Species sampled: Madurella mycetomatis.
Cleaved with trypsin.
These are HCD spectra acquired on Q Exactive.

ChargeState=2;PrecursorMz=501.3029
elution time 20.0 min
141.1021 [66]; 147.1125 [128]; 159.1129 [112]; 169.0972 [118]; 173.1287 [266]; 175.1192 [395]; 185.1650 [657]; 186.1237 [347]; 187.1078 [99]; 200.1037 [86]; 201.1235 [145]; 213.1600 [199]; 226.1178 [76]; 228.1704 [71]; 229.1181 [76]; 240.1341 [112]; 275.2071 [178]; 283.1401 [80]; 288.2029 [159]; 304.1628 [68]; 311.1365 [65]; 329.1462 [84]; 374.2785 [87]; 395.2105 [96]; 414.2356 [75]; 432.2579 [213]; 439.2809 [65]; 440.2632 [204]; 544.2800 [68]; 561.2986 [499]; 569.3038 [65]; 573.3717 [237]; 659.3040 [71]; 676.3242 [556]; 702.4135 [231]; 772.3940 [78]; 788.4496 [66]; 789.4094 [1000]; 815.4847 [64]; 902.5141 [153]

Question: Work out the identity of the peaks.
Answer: 147.1125 -> y(1) | 159.1129 -> a(2) | 169.0972 -> b(2)-H2O | 187.1078 -> b(2) | 275.2071 -> y(2) | 374.2785 -> y(3) | 573.3717 -> y(6) | 702.4135 -> y(7)

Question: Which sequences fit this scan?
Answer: VSIEAGAVKK
Match confidence: 0.99

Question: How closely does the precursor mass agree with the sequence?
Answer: Taking 501.3031 as the calculated m/z, the error equals -0.4 ppm.

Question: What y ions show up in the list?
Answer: y1, y2, y3, y6 and y7.